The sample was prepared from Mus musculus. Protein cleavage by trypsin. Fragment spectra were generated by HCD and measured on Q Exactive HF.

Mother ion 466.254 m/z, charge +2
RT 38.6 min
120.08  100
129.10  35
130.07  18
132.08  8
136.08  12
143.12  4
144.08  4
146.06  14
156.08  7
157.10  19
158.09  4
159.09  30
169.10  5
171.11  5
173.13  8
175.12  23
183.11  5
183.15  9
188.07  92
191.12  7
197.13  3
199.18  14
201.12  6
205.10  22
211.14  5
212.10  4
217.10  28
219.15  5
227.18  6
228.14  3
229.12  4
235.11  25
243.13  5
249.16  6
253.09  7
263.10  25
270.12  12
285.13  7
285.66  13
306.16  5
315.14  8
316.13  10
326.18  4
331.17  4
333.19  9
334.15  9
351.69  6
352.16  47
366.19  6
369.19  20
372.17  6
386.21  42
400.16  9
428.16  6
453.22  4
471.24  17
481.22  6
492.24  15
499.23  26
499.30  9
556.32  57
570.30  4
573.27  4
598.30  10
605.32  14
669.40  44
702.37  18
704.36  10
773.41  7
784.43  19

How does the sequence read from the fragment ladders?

Given a precursor m/z of 466.254 and a charge of 2+, the neutral mass equals 930.493 Da.

We read the y series from the C-terminus, starting from water plus a proton (19.018):
y1 175.12: +156.10 = R
y3 386.21: +211.09 = a mass that would fit N + P
y4 499.30: +113.09 = L/I
y5 556.32: +57.02 = G
y6 669.40: +113.08 = L/I
y7 784.43: +115.03 = D
From the final y ion to the whole peptide (MH+): 147.07 = F

What the steps support is FDLGL[gap 211.09]R; they leave the rest open. Read L as L or I.

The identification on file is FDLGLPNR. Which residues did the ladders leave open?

Gap 211.09 -> PN (211.096)
Peptide mass: 930.492 Da (calculated).

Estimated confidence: 99%
Fragment assignments: 120.08 immonium F | 158.09 y_1-17 | 175.12 y_1 | 235.11 a_2 | 263.10 b_2 | 369.19 y_3-17 | 386.21 y_3 | 499.30 y_4 | 556.32 y_5 | 669.40 y_6 | 784.43 y_7